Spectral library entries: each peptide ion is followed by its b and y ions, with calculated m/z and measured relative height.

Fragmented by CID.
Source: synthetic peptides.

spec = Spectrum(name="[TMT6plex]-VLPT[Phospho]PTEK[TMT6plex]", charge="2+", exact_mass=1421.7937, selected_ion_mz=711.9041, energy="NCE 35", msms=[(329.239, 27, "b1"), (376.276, 19, "y1"), (442.323, 65, "b2"), (491.246, 2, "y6^2"), (505.318, 7, "y2"), (539.375, 3, "b3"), (547.788, 2, "y7^2"), (606.366, 3, "y3"), (703.419, 100, "y4"), (720.389, 3, "b4"), (817.442, 1, "b5"), (884.433, 13, "y5"), (981.486, 25, "y6"), (1047.532, 4, "b7"), (1094.570, 6, "y7")])

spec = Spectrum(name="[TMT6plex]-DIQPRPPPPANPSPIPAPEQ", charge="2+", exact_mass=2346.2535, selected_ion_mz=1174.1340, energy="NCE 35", msms=[(373.172, 11, "y3"), (444.209, 4, "y4"), (458.281, 4, "b2"), (541.262, 21, "y5"), (586.340, 11, "b3"), (751.398, 4, "y7"), (798.938, 7, "b13^2"), (832.941, 4, "y16^2"), (839.494, 7, "b5"), (847.465, 4, "b14^2"), (881.468, 4, "y17^2"), (904.007, 18, "b15^2"), (935.483, 14, "y9"), (936.546, 7, "b6"), (945.497, 11, "y18^2"), (952.533, 4, "b16^2"), (988.052, 32, "b17^2"), (1002.039, 11, "y19^2"), (1036.578, 4, "b18^2"), (1049.526, 7, "y10"), (1101.099, 50, "b19^2"), (1120.563, 100, "y11"), (1130.652, 14, "b8"), (1298.742, 4, "b10"), (1411.722, 4, "y14"), (1412.785, 18, "b11"), (1508.774, 14, "y15"), (1509.838, 7, "b12"), (1596.870, 7, "b13"), (1761.928, 11, "y17"), (1807.006, 46, "b15"), (1975.096, 7, "b17")])

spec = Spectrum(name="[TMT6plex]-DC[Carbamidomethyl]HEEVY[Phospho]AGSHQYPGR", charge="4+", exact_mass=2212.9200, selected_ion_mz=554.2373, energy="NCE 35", msms=[(175.119, 7, "y1"), (232.140, 1, "y2"), (301.147, 5, "y8^3"), (310.661, 5, "y5^2"), (321.647, 29, "b3^2"), (324.826, 3, "y9^3"), (329.193, 29, "y3"), (345.197, 65, "b1"), (379.191, 13, "y6^2"), (386.168, 48, "b4^2"), (422.707, 8, "y7^2"), (450.690, 68, "b5^2"), (481.873, 7, "y12^3"), (486.736, 19, "y9^2"), (492.257, 44, "y4"), (500.224, 28, "b6^2"), (505.228, 25, "b2"), (524.887, 24, "y13^3"), (532.211, 56, "b11^3"), (570.574, 9, "y14^3"), (574.898, 41, "b12^3"), (608.251, 25, "y10^2"), (620.315, 42, "y5"), (621.739, 17, "b7^2"), (623.917, 100, "y15^3"), (629.252, 13, "b13^3"), (642.287, 30, "b3"), (657.257, 9, "b8^2"), (657.785, 42, "y11^2"), (661.603, 4, "b14^3"), (680.610, 6, "b15^3"), (685.768, 12, "b9^2"), (722.306, 21, "y12^2"), (729.284, 7, "b10^2"), (757.374, 5, "y6"), (771.329, 5, "b4"), (786.828, 22, "y13^2"), (797.813, 5, "b11^2"), (844.406, 2, "y7"), (855.357, 2, "y14^2"), (861.843, 4, "b12^2"), (900.372, 3, "b5"), (901.427, 4, "y8"), (935.372, 3, "y15^2"), (943.374, 2, "b13^2"), (972.465, 4, "y9"), (999.440, 2, "b6")])

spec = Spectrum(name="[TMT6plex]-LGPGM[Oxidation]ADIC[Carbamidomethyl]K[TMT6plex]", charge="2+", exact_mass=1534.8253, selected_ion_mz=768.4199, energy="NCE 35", msms=[(343.254, 33, "b1"), (400.276, 17, "b2"), (536.306, 17, "y2"), (649.390, 100, "y3"), (701.385, 17, "b5"), (887.449, 50, "b7"), (1193.586, 33, "y9")])

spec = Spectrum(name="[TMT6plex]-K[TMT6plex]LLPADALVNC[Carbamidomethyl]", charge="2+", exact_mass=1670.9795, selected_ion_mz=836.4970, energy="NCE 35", msms=[(293.091, 11, "y2"), (392.160, 6, "y3"), (491.347, 3, "b5^2"), (505.244, 3, "y4"), (548.860, 87, "b6^2"), (576.281, 4, "y5"), (584.379, 38, "b7^2"), (587.428, 6, "b1"), (640.921, 100, "b8^2"), (690.455, 71, "b9^2"), (691.308, 30, "y6"), (700.512, 8, "b2"), (747.476, 95, "b10^2"), (813.596, 60, "b3"), (859.398, 15, "y8"), (972.482, 4, "y9"), (981.686, 5, "b5"), (1085.566, 2, "y10"), (1096.713, 24, "b6"), (1167.750, 8, "b7"), (1280.834, 18, "b8"), (1379.903, 30, "b9"), (1493.946, 1, "b10")])

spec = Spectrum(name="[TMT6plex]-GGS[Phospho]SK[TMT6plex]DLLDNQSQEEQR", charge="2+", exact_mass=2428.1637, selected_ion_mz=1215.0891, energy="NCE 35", msms=[(432.220, 2, "y3"), (561.263, 1, "y4"), (689.321, 2, "y5"), (776.353, 7, "y6"), (827.416, 1, "b11^2"), (904.412, 3, "y7"), (955.501, 2, "b5"), (959.987, 8, "y14^2"), (1018.455, 100, "y8"), (1043.486, 2, "y15^2"), (1070.528, 26, "b6"), (1071.997, 6, "y16^2"), (1133.482, 16, "y9"), (1183.612, 13, "b7"), (1246.566, 7, "y10"), (1296.697, 3, "b8"), (1359.650, 41, "y11"), (1411.723, 35, "b9"), (1474.677, 6, "y12"), (1653.825, 3, "b11"), (1831.935, 2, "y13"), (1918.967, 7, "y14"), (1997.958, 2, "b14")])

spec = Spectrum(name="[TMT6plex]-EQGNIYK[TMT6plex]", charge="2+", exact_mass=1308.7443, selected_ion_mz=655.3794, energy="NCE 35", msms=[(359.213, 65, "b1"), (376.276, 83, "y1"), (412.247, 2, "y5^2"), (476.277, 10, "y6^2"), (487.271, 49, "b2"), (539.339, 100, "y2"), (544.293, 27, "b3"), (658.336, 26, "b4"), (766.466, 33, "y4"), (771.420, 62, "b5"), (823.488, 66, "y5"), (934.483, 89, "b6"), (951.546, 64, "y6")])